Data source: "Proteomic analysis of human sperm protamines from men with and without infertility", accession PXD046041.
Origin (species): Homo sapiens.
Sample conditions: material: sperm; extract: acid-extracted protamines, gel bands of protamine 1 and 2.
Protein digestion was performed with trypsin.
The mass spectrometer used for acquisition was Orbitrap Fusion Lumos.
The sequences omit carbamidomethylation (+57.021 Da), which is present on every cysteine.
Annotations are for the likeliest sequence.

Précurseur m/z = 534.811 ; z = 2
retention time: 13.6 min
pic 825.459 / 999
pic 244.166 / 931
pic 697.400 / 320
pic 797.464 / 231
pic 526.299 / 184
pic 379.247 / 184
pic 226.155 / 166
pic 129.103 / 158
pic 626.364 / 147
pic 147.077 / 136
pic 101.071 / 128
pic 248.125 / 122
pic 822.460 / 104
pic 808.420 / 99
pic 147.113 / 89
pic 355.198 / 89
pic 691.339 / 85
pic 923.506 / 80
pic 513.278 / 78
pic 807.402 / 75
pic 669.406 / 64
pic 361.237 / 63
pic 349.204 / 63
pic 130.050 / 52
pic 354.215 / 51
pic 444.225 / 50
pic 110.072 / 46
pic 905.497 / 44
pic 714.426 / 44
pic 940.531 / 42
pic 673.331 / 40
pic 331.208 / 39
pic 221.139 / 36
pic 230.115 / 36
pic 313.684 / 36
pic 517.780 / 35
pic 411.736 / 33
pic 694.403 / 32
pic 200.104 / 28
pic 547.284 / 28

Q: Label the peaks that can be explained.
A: 825.459 is b7, 244.166 is y2, 697.400 is b6, 797.464 is a7, 526.299 is p-NH3²⁺, 226.155 is y2-H2O, 129.103 is y1-H2O, 626.364 is b5, 101.071 is immonium Q, 147.113 is y1, 355.198 is y3-NH3, 513.278 is b4, 669.406 is a6, 349.204 is b6²⁺, 354.215 is y3-H2O, 313.684 is b5²⁺, 200.104 is int AQ

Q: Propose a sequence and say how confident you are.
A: RLENLAQPK - 0.99